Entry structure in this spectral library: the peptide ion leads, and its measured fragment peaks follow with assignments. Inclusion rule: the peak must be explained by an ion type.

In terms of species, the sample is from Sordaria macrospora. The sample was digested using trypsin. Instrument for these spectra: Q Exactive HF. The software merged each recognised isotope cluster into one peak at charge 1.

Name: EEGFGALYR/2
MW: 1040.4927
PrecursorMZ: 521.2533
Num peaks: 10
84.045 14 Imm-E-H2O
86.097 32 Imm-L/I
120.081 100 Imm-F
175.119 15 y1
231.096 8 a2
241.082 12 b2-H2O
338.182 7 y2
451.265 10 y3
579.326 51 y5
783.417 11 y7
Probability correct: 0.99

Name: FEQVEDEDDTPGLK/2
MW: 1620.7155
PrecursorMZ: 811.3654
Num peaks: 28
120.081 100 Imm-F
129.102 17 y1-H2O
130.086 11 y1-NH3
147.113 18 y1
155.082 13 int PG
200.139 22 int QV-CO
228.135 6 int QV
240.098 13 int EQ-H2O
245.077 13 int ED
249.124 58 a2
258.110 14 int EQ
268.166 6 int PGL
277.118 42 b2
317.219 4 y3
339.165 5 int EQV-H2O
357.174 4 int EQV
377.181 3 a3
396.263 4 y4-H2O
405.177 41 b3
414.271 95 y4
497.308 3 y5-H2O
515.321 20 y5
630.344 4 y6
745.367 8 y7
874.407 5 y8
989.434 14 y9
1118.484 29 y10
1217.538 14 y11
Probability correct: 0.99

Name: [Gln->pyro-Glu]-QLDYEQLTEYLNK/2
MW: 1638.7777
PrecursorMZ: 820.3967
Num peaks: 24
129.102 14 y1-H2O
130.087 4 y1-NH3
136.076 100 Imm-Y
147.113 7 y1
197.129 7 a2
225.124 3 b2
231.097 2 int TE
244.129 3 y2-NH3
251.103 9 int DY-CO
261.156 16 y2
265.119 3 int YE-CO
279.099 2 int DY
293.114 9 int YE
312.155 2 a3
340.150 9 b3
374.241 7 y3
421.170 2 int YEQ
475.219 9 a4
503.215 9 b4
537.303 6 y4
666.350 2 y5
767.392 12 y6
880.473 3 y7
991.526 2 y8-NH3
Probability correct: 0.99